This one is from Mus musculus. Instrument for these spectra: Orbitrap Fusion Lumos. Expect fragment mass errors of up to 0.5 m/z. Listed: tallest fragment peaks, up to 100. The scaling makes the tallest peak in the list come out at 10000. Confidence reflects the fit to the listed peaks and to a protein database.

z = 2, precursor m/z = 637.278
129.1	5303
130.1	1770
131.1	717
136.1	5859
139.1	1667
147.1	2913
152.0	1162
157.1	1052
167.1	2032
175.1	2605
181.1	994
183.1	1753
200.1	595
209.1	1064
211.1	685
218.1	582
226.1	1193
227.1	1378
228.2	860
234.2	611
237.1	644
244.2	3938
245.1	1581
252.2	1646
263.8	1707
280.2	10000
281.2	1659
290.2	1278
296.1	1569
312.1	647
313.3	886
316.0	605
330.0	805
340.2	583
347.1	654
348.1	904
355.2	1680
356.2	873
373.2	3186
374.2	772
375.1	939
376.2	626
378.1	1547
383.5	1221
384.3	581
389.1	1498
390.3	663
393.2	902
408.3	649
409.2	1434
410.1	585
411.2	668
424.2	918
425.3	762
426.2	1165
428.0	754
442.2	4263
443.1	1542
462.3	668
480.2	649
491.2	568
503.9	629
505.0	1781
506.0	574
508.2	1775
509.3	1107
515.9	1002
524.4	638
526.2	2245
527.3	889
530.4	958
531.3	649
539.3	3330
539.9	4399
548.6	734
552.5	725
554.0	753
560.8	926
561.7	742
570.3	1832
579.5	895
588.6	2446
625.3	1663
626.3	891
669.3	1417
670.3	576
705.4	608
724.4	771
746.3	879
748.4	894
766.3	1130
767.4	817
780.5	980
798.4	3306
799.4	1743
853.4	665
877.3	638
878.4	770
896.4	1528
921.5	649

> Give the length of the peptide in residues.
The peptide has 10 residues.

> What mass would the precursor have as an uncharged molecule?
The m/z less the proton mass (1.00728), all multiplied by 2, is 1272.541 Da.

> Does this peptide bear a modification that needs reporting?
Yes. Mods: phosphorylation on S1 and phosphorylation on S7.

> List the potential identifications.
1. S(ph)PIEVKS(ph)PEK	fairly confident, 95%

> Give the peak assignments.
ion	m/z
y_1-H2O	129.1
y_1	147.1
b_2-H3PO4	167.1
a_2	237.1
b_3-H3PO4	280.2
y_3-H2O	355.2
y_3	373.2
y_3 isotope	374.2
b_3	378.1
b_4-H3PO4	409.2
y_4-H3PO4	442.2
y_4-H3PO4 isotope	443.1
b_5-H3PO4	508.2
y_4	539.9
y_5-H3PO4	570.3
y_6-H3PO4	669.3
y_6-H3PO4 isotope	670.3
y_7-H3PO4	798.4
y_7-H3PO4 isotope	799.4
y_7-H2O	878.4
y_7	896.4